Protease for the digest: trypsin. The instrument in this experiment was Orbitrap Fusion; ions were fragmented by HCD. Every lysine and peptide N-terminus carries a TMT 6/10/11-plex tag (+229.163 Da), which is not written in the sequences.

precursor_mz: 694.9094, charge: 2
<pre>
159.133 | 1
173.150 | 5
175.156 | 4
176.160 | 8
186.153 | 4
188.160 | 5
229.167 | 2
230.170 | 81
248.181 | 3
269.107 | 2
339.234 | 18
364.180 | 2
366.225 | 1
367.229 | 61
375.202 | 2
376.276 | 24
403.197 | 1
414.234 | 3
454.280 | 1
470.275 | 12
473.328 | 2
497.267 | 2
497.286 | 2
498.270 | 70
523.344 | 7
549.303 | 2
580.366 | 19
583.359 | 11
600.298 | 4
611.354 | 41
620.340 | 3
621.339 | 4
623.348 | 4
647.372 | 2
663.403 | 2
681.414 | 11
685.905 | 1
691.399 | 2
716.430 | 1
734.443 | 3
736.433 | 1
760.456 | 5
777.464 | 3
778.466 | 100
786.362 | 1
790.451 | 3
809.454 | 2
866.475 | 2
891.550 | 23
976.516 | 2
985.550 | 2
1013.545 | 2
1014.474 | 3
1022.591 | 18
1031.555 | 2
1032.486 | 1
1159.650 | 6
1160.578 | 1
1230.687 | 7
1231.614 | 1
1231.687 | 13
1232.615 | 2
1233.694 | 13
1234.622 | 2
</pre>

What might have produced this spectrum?
HMLPTGFK (99%)

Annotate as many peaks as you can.
778.466,y5
230.170,cleaved tag
498.270,b2
367.229,b1
611.354,b3
376.276,y1
891.550,y6
580.366,y3
1022.591,y7
339.234,a1
470.275,a2
681.414,y4
583.359,a3
523.344,y2
760.456,y5-H2O
866.475,b6
1013.545,b7
985.550,a7
809.454,b5
663.403,y4-H2O
403.197,internal PTGF
685.905,p-H2O²⁺